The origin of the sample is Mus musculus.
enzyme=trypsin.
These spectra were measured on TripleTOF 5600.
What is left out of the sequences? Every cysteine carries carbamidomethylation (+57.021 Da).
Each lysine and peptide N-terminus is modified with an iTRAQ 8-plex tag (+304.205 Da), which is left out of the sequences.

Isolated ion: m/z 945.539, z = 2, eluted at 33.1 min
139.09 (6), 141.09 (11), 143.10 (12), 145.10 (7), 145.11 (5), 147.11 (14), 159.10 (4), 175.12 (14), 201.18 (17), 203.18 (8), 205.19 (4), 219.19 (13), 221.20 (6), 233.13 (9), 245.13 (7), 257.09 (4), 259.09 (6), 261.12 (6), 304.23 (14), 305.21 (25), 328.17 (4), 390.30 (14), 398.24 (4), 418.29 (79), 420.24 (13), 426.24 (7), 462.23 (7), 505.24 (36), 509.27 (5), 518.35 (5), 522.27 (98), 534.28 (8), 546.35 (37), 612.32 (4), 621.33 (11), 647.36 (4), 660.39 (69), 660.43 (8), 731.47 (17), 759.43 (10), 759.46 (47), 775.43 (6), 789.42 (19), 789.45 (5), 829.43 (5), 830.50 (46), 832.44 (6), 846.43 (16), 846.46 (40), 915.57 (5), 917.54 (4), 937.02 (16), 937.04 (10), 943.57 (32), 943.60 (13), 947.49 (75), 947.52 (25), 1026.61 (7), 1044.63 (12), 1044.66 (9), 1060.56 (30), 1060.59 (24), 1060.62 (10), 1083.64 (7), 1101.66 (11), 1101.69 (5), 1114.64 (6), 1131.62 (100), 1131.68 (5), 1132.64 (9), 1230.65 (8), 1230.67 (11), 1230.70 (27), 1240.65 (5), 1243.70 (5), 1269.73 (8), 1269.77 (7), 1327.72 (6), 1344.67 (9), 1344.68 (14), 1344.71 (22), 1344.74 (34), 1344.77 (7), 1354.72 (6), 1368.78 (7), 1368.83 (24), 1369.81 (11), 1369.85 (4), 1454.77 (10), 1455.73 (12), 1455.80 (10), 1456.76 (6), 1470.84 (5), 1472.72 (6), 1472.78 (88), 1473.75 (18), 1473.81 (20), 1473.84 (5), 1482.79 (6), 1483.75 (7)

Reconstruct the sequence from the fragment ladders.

A neutral mass of 1889.063 Da follows from the precursor at m/z 945.539 with charge 2+.

The y ions, taken from the C-terminus, build up from water plus a proton (19.018):
y1 175.12: +156.10 = R
y 522.27: +347.15 = a gap, left open
y 621.33: +99.06 = V
y 789.42: +168.09 = a mass that would fit A + P
y 846.46: +57.04 = G
y 947.49: +101.03 = T
y 1060.59: +113.10 = L/I
y 1131.62: +71.03 = A
y 1230.67: +99.05 = V
y 1344.71: +114.04 = N
y 1472.78: +128.07 = Q
Intact peptide (MH+) less the final y ion: 417.29 = L/I with the terminal +304.21

Take a proton (1.007) as the start and read the b series from the N-terminus:
b1 418.29: +417.28 = L/I with the terminal +304.21
b2 546.35: +128.06 = Q
b3 660.39: +114.04 = N
b4 759.46: +99.07 = V
b5 830.50: +71.04 = A
b6 943.60: +113.10 = L/I
b7 1044.63: +101.03 = T
b8 1101.66: +57.03 = G
b 1368.83: +267.17 = a gap, left open

Putting the steps together: LQNVALTG{168.09}V{347.15}R. This is not a full sequence. Any L could be I.

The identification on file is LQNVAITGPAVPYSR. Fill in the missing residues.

Gap 168.09 -> PA (168.090)
Gap 347.15 -> PYS (347.148)
The peptide's calculated mass is 1889.068 Da.

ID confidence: secure, 99%
Assignments: [(175.12, "y1"), (233.13, "internal-PY-CO"), (245.13, "y2-NH3"), (261.12, "internal-PY"), (305.21, "whole tag"), (390.30, "a1"), (398.24, "internal-NVAI"), (418.29, "b1"), (505.24, "y4-NH3"), (522.27, "y4"), (546.35, "b2"), (621.33, "y5"), (660.39, "b3"), (731.47, "a4"), (759.46, "b4"), (789.42, "y7"), (829.43, "y8-NH3"), (830.50, "b5"), (846.46, "y8"), (937.02, "p-NH3^2+"), (943.60, "b6"), (947.49, "y9"), (1026.61, "b7-H2O"), (1044.63, "b7"), (1060.59, "y10"), (1083.64, "b8-H2O"), (1101.66, "b8"), (1131.62, "y11"), (1230.67, "y12"), (1269.73, "b10"), (1327.72, "y13-NH3"), (1344.71, "y13"), (1368.83, "b11"), (1454.77, "y14-H2O"), (1455.73, "y14-NH3"), (1472.78, "y14")]